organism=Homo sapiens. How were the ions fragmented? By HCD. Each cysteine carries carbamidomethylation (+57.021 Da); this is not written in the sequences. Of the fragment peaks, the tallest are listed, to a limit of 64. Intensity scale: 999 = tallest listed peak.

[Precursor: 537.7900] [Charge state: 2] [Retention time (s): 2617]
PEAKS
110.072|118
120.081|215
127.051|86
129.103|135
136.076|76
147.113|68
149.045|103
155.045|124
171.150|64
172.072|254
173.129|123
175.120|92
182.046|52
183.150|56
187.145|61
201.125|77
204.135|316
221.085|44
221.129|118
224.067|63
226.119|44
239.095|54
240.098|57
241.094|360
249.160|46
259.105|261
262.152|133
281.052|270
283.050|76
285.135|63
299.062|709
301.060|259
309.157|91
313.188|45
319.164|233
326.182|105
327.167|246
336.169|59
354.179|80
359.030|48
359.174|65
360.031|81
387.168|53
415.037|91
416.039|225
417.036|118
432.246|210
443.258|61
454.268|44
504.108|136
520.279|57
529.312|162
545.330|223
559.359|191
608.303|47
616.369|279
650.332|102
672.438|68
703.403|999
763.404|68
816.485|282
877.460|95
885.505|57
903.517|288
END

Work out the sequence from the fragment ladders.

Given a precursor m/z of 537.7900 and a charge of 2+, the neutral mass equals 1073.565 Da.

In the y series, reading runs from the C-terminus and begins at water plus a proton (19.018):
y1 147.113: +128.095 = K
y2 204.135: +57.022 = G
y3 319.164: +115.029 = D
y4 432.246: +113.082 = L/I
y5 545.330: +113.084 = L/I
y6 616.369: +71.039 = A
y7 703.403: +87.034 = S
y8 816.485: +113.082 = L/I
y9 903.517: +87.032 = S
The gap from the last y ion to the whole peptide (MH+) is 171.06, which corresponds to a gap that may be G + N (this step gives no order)

The b ladder begins at 1.007 (a proton) and is read from the N-terminus:
b2 172.072: +171.065 = a gap that may be G + N (this step gives no order)
b3 259.105: +87.033 = S

What the steps support is <171.065>SLSALLDGK; they leave the rest open. L stands for leucine or isoleucine, which have the same mass.

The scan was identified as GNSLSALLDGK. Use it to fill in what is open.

- GN: calculated 171.064, observed 171.065
Peptide mass: 1073.572 Da (calculated).

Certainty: 90%
Peak assignments: 703.403 = y7, 241.094 = b3-H2O, 204.135 = y2, 903.517 = y9, 816.485 = y8, 616.369 = y6, 259.105 = b3, 172.072 = b2, 319.164 = y3, 545.330 = y5, 432.246 = y4, 129.103 = y1-H2O, 155.045 = b2-NH3, 173.129 = SL-CO internal, 354.179 = b4-H2O, 201.125 = SL internal, 147.113 = y1, 443.258 = y9-H2O++, 885.505 = y9-H2O